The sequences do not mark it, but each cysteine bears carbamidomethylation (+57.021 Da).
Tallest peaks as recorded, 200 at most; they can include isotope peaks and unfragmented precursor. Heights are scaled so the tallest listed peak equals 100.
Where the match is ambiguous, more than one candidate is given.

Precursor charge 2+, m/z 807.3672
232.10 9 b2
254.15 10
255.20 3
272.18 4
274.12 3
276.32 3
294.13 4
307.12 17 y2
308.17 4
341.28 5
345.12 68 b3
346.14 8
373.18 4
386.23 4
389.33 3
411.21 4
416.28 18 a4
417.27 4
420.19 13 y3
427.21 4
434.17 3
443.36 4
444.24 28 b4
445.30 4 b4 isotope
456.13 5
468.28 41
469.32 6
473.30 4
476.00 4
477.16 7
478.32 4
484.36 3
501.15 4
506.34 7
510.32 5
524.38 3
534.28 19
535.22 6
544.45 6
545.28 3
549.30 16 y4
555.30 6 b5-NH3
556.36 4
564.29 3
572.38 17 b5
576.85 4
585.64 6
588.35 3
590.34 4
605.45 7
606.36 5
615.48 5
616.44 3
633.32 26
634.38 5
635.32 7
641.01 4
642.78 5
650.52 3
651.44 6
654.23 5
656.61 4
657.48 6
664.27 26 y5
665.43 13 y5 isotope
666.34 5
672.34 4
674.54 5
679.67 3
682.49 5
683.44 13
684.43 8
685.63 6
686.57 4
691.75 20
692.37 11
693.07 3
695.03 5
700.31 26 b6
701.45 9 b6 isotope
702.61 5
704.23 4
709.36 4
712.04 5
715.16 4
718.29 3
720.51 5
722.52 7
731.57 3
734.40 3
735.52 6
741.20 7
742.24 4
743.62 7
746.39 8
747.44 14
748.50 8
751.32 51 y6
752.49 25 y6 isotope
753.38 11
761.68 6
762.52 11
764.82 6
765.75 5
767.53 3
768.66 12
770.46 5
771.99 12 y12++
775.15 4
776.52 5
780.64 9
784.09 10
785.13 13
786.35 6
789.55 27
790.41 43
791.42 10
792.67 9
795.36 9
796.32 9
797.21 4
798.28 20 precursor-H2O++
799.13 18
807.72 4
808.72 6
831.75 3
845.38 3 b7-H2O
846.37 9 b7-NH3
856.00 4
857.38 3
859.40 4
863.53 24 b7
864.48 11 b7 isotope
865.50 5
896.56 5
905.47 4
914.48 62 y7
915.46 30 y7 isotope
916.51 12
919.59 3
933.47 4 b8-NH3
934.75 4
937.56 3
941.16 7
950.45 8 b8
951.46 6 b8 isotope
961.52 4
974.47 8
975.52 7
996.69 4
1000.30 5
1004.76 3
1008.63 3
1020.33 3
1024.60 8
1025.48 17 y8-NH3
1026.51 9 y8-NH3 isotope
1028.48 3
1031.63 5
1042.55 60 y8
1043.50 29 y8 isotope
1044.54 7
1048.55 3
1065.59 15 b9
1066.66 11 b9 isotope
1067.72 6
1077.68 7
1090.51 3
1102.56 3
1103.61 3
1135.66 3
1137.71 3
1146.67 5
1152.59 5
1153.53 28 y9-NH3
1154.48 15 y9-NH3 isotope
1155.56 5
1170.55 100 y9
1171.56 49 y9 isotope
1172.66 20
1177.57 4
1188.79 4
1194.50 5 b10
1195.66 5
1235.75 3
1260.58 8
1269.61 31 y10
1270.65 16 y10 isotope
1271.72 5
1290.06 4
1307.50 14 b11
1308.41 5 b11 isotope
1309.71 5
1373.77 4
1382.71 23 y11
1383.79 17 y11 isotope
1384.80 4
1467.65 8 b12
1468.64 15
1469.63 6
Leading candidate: ACLVQQYSDELCK
Confidence: 99%
Could also be: none close
Molecular formula: C67H108N18O24S2; Calculated monoisotopic mass: 1612.7225 Da; Mass error: -1.7 ppm; Explained intensity: 50%; Taxon: Trypanosoma brucei; Measured neutral mass: 1612.720 Da; Order taken from the database: none

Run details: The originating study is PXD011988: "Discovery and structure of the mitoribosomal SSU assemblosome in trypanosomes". organism=Trypanosoma brucei brucei TREU927. Sample conditions: strain: TREU927; material: affinity-purified mitoribosomal small subunit assembly intermediate. Proteolysis was carried out with trypsin. Instrument | LTQ Orbitrap Elite. Low-resolution MS/MS; allow 0.5 m/z on fragment masses.